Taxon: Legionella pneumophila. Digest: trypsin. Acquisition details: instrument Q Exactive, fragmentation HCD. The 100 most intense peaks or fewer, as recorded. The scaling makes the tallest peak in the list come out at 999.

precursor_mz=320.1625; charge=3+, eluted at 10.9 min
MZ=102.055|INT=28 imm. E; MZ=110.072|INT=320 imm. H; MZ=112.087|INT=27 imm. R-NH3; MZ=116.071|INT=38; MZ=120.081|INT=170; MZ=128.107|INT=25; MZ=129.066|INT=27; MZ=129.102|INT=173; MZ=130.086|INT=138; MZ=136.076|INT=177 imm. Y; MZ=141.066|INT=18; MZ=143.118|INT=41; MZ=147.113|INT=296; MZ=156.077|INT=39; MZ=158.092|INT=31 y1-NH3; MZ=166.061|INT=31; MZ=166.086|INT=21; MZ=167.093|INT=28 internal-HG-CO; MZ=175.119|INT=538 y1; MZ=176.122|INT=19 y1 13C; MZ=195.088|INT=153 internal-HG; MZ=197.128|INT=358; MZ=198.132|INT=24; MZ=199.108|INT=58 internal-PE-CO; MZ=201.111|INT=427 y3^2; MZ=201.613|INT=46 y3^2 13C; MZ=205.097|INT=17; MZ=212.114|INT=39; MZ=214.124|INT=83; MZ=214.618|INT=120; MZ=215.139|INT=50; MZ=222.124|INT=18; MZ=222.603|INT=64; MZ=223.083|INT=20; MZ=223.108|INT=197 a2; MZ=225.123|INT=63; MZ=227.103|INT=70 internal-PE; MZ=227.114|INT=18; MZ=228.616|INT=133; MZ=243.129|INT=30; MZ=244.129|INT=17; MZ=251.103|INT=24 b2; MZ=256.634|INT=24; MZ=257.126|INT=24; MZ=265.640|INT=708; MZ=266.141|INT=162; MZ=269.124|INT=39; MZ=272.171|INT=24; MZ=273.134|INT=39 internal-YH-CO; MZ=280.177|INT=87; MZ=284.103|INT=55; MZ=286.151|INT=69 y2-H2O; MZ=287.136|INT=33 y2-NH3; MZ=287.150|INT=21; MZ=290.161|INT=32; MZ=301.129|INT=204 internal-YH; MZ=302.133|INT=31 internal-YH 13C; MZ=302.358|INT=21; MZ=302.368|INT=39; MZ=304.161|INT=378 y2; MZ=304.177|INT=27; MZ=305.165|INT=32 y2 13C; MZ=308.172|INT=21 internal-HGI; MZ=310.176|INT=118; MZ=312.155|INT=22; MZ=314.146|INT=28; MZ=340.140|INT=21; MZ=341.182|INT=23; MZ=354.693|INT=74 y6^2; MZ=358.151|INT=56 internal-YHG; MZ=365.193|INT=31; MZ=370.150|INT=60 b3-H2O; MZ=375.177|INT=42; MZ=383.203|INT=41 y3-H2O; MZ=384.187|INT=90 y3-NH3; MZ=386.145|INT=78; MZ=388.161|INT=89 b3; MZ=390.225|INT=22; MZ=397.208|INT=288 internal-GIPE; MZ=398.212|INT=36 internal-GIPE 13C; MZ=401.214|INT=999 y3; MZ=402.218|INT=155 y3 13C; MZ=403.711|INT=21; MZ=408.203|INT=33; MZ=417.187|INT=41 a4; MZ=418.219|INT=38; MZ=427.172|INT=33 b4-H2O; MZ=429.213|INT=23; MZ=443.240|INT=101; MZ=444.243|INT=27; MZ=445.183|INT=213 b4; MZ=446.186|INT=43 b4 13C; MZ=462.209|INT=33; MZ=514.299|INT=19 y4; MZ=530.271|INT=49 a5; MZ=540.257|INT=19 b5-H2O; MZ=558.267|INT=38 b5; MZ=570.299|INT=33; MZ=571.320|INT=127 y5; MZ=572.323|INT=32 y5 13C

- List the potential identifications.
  {"SYHGIPER": "firm, 99%"}